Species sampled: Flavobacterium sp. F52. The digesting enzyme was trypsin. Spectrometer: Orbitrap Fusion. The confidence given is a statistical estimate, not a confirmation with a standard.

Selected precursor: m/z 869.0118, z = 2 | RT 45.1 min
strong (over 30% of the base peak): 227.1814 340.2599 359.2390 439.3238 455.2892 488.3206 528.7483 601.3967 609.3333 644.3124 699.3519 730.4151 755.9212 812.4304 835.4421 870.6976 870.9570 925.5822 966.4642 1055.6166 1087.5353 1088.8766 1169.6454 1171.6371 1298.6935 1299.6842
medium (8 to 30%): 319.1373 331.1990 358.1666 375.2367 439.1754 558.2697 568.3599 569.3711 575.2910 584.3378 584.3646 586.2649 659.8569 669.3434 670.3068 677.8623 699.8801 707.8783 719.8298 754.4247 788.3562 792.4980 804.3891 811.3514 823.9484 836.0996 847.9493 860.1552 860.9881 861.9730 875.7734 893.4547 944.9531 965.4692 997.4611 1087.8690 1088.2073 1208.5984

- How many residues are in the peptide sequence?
  It contains 15 residues.

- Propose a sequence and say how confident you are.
  LLIVEDEPNLLSILR
Chance of being right: 99%
Other contenders: -

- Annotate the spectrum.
  - 925.5822: y8
- 755.9212: y13²⁺
- 1169.6454: y10
- 340.2599: b3
- 1298.6935: y11
- 439.3238: b4
- 601.3967: y5
- 812.4304: b7
- 488.3206: y4
- 584.3646: y5-NH3
- 568.3599: b5

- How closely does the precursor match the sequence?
  Calculated m/z: 869.0115; error: +0.4 ppm.

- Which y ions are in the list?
  y4, y5, y8, y10, y11 and y13.